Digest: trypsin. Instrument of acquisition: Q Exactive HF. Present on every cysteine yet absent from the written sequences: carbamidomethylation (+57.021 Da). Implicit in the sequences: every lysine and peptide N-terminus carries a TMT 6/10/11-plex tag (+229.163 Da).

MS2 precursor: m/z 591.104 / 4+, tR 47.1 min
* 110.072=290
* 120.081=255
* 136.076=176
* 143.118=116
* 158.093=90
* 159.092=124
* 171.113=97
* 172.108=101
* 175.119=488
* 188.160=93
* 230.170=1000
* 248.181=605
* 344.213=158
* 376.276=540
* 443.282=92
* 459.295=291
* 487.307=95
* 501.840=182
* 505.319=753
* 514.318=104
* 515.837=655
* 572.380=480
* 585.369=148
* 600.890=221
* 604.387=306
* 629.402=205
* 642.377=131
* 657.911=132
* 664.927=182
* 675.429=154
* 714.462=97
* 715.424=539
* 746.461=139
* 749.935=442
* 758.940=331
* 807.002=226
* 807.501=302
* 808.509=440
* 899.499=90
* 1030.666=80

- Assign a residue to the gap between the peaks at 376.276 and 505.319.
  Peak-to-peak difference 129.043; matches glutamate (E), residue mass 129.043.

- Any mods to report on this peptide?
  None.

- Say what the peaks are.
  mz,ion
230.170,whole tag
505.319,y2
515.837,b6++
376.276,y1
715.424,b11++
572.380,b7++
749.935,b12-H2O++
758.940,b12++
604.387,y3
459.295,b5++
600.890,b8++
629.402,b9++
675.429,y4
746.461,y5
657.911,b10++
143.118,internal IG-CO
171.113,internal IG
487.307,y2-H2O
1030.666,b6

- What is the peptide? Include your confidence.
  KGATTIIGGGDSVAAVEK (firm, 99%)

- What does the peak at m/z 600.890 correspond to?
  m/z 600.890 represents b8++, namely the first 8 residues (KGATTIIG), charge 2+.

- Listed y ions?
  y1, y2, y3, y4 and y5.

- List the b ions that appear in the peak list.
  b5, b6, b7, b8, b9, b10, b11 and b12.